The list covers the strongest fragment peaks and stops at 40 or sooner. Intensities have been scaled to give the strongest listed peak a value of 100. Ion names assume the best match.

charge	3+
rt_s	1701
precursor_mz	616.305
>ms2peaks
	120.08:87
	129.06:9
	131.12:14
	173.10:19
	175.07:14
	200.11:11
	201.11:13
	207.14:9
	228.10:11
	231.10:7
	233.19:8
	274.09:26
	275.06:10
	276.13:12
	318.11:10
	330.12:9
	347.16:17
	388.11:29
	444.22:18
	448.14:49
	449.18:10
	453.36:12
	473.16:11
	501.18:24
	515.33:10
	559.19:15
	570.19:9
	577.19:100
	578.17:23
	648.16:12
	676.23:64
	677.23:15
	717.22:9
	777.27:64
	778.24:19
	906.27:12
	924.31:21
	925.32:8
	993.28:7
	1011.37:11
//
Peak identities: 175.07 = y1, 276.13 = y2, 347.16 = y3, 448.14 = y4, 577.19 = y5, 676.23 = y6, 777.27 = y7, 924.31 = y8, 1011.37 = y9, 274.09 = b2, 388.11 = b3, 501.18 = b4, 648.16 = b5, 330.12 = y3-NH3, 559.19 = y5-H2O, 993.28 = y9-H2O, 717.22 = b6-H2O, 453.36 = b8-H2O^2, 473.16 = a4, 120.08 = imm F, 449.18 = y4+i, 578.17 = y5+i, 677.23 = y6+i, 778.24 = y7+i, 925.32 = y8+i
Interpretation: LC[Carbamidomethyl]NIFSTSFTVETATR (high, 99%)
Matched intensity: 80% | Cleavages seen: 13 of 15 | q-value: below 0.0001 | Protein match: DNA topoisomerase 2 (Top2, P15348) | Protein's organism: Drosophila melanogaster | Residues whose order the peaks leave open: L1-C2, S6-T7

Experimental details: The study covers Drosophila melanogaster and Homo sapiens. Experimental condition: strain: S2. For digestion, trypsin was used. Acquisition instrument: Orbitrap Fusion. Fragment tolerance: 0.5 m/z.